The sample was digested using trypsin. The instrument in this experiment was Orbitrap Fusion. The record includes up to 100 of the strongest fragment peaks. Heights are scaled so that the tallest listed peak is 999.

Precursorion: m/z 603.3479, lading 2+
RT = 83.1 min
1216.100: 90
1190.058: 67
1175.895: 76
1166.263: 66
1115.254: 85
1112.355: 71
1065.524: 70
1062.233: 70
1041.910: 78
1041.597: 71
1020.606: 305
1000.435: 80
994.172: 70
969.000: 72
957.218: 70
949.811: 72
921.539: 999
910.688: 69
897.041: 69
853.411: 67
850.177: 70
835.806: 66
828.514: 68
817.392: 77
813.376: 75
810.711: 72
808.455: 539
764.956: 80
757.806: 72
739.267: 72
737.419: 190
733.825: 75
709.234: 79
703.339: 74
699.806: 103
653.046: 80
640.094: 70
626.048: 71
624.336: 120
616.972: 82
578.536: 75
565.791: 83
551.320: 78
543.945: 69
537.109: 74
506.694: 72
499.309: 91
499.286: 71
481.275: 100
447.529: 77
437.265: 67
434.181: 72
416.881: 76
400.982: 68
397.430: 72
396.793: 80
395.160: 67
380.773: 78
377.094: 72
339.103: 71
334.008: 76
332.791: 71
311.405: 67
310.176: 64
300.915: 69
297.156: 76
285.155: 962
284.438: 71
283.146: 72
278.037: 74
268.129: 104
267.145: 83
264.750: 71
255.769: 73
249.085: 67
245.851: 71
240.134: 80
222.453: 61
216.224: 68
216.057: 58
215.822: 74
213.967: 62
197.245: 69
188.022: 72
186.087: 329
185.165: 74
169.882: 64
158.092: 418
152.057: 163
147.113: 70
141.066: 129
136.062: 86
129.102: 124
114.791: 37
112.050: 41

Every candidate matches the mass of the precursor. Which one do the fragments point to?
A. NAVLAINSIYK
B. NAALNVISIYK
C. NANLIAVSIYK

The answer is A, NAVLAINSIYK.

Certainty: 0.99
Assignments: 921.539: y8 | 285.155: b3 | 808.455: y7 | 158.092: a2 | 186.087: b2 | 1020.606: y9 | 737.419: y6 | 129.102: y1-H2O | 624.336: y5 | 268.129: b3-NH3 | 267.145: b3-H2O | 147.113: y1 | 310.176: y2